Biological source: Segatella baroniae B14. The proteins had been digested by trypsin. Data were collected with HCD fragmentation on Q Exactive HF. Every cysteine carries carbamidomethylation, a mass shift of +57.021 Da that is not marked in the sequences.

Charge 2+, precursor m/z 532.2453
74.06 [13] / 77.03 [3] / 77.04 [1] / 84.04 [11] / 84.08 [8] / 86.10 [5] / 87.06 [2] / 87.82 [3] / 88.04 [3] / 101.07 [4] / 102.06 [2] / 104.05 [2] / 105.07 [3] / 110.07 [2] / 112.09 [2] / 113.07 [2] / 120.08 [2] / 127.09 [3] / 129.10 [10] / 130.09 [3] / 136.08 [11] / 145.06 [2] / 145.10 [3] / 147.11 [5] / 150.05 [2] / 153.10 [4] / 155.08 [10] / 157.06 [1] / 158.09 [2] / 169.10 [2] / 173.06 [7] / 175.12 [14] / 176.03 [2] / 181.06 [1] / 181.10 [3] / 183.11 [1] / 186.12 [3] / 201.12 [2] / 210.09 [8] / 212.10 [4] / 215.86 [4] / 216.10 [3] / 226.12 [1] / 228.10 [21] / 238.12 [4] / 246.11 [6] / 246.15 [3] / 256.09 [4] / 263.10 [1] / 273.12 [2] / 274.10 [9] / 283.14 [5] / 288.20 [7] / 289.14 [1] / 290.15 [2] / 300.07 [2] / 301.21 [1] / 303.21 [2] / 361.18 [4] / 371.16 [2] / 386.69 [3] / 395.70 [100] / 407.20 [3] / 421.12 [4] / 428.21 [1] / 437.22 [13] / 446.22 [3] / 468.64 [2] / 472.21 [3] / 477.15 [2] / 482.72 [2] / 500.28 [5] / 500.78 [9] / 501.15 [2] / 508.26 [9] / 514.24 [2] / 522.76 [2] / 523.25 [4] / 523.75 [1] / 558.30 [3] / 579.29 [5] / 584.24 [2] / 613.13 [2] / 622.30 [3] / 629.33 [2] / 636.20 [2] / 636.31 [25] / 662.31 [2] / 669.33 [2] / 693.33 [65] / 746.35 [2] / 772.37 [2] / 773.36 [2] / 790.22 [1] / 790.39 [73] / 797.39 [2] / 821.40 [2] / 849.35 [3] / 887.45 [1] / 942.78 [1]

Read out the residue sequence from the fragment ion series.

The precursor at m/z 532.2453 with charge 2+ has a neutral mass of 1062.476 Da.

y ladder (C-terminus first), start = water + proton (19.018):
y1 175.12: +156.10 = R
y3 407.20: +232.08 = a gap that fits M + T (order open)
y4 508.26: +101.06 = T
y5 579.29: +71.03 = A
y6 636.31: +57.02 = G
y7 693.33: +57.02 = G
y8 790.39: +97.06 = P
Whole peptide (MH+) minus the last y ion: 273.09 = a gap that fits S + W (order open)

b ions read from the N-terminal end; the starting point is a proton (1.007):
b2 173.06: +172.05 = a gap that fits D + G (order open)
b3 274.10: +101.04 = T
b4 371.16: +97.06 = P

Together the steps give <gap 172.05>TPGGAT<gap 232.08>R, with each open stretch written as its mass.

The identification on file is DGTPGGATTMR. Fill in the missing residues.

172.05 Da is DG, whose residues add up to 172.048.
232.08 Da is TM, whose residues add up to 232.088.
Calculated mass 1062.476 Da; observed 1062.476 Da.

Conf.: very strong, 99%
Peak labels: y8++ = 395.70; y8 = 790.39; y7 = 693.33; y6 = 636.31; y1 = 175.12; Imm-T = 74.06; y9-H2O++ = 437.22; internal PG = 155.08; b3 = 274.10; y4 = 508.26; b2 = 173.06; a3 = 246.11; internal PGGA = 283.14; y5 = 579.29; p-H2O++ = 523.25; internal PGG = 212.10; b3-H2O = 256.09; internal PG-CO = 127.09; y9++ = 446.22; y3 = 407.20; y8-H2O++ = 386.69; a1 = 88.04; a2 = 145.06; y5++ = 290.15; y8-NH3 = 773.36; Imm-R-NH3 = 112.09; Imm-M = 104.05; y1-NH3 = 158.09; b4 = 371.16; y8-H2O = 772.37; y2-NH3 = 289.14